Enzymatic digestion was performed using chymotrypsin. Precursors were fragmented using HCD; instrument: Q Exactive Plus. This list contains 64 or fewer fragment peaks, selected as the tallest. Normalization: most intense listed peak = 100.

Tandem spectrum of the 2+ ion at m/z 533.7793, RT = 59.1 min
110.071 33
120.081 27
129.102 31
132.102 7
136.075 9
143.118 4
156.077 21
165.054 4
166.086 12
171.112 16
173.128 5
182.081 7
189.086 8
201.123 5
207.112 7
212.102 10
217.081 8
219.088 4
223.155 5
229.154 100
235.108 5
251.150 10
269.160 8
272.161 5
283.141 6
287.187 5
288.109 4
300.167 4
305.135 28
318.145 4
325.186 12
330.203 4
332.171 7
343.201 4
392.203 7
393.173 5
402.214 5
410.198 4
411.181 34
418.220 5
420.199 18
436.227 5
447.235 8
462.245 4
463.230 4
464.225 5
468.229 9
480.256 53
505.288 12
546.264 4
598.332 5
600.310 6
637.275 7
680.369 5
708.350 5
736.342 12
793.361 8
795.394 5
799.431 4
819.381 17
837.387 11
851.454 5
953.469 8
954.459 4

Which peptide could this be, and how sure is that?
IGTDSIPNLH
Estimated probability: 0.99

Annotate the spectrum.
- 110.071: Imm-H
- 143.118: a2
- 156.077: y1
- 171.112: b2
- 251.150: y2-18
- 269.160: y2
- 272.161: b3
- 325.186: internal-IPN
- 332.171: y6-17(2+)
- 462.245: y4-18
- 463.230: y4-17
- 468.229: y9-18(2+)
- 480.256: y4
- 680.369: y6
- 795.394: y7
- 953.469: y9

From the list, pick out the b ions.
b2 and b3.